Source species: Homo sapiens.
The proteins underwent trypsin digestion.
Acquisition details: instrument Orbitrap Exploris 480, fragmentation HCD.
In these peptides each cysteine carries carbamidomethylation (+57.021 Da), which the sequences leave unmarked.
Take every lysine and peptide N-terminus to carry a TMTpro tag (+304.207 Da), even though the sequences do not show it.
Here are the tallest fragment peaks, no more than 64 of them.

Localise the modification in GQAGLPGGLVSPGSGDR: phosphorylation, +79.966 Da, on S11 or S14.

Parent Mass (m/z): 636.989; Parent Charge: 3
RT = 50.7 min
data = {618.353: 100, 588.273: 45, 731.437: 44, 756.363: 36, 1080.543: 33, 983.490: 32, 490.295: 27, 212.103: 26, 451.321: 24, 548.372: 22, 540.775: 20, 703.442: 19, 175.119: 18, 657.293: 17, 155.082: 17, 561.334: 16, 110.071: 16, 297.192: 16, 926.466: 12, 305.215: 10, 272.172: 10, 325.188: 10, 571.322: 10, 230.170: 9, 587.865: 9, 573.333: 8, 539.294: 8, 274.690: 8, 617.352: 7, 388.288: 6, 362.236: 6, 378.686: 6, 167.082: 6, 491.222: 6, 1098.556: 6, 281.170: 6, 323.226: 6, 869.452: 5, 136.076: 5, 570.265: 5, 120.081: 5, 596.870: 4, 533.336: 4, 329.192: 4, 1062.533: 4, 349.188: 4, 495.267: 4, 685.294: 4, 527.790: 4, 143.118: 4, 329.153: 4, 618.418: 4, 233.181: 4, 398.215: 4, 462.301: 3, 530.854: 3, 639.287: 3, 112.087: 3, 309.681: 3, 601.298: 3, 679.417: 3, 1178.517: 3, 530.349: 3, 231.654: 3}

Result: site S11, GQAGLPGGLVS(ph)PGSGDR. The evidence from y5+ at 491.222 and y6+ at 588.273 fits S11 and not S14.

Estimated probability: 99%
What each peak is:
mz,ion
618.35,b4+
588.27,y6+
731.44,b5+
756.36,y8-H3PO4+
1080.54,y12-H3PO4+
983.49,y11-H3PO4+
490.30,b2+
212.10,int. PGG
540.78,y12-H3PO4++
703.44,a5+
175.12,y1+
657.29,y7-H3PO4+
155.08,int. PG
561.33,b3+
926.47,y10-H3PO4+
305.22,cleaved tag
325.19,int. GLPG
362.24,b1+
378.69,y8-H3PO4++
491.22,y5+
869.45,y9-H3PO4+
570.27,y6-H2O+
533.34,a3+
329.15,y3-H2O+
462.30,a2+
112.09,immonium R-NH3
1178.52,y12+